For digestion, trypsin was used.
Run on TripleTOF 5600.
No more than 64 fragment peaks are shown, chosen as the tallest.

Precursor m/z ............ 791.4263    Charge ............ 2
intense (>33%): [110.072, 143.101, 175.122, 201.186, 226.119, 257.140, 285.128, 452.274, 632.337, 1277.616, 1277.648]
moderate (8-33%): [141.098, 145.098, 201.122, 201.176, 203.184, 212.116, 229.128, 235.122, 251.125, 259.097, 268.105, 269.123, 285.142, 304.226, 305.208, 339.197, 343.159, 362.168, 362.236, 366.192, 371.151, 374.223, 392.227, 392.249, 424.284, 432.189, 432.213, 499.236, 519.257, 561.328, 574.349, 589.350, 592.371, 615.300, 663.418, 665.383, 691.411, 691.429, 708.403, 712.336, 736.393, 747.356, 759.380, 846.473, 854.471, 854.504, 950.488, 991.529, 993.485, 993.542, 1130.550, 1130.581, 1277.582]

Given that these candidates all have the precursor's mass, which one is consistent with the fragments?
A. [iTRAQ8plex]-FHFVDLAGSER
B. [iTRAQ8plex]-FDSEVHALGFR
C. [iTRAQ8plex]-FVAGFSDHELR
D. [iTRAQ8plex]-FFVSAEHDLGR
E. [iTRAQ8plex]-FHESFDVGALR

Answer: A

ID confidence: 0.99
Assignments: immonium H 110.07, y1 175.12, y5-H2O++ 251.13, whole tag 305.21, int. FVD 362.17, a1 424.28, b1 452.27, y5 519.26, b2 589.35, y6-NH3 615.30, y6 632.34, a3 708.40, b3 736.39, y7 747.36, b5 950.49, y9 993.49, y10 1130.55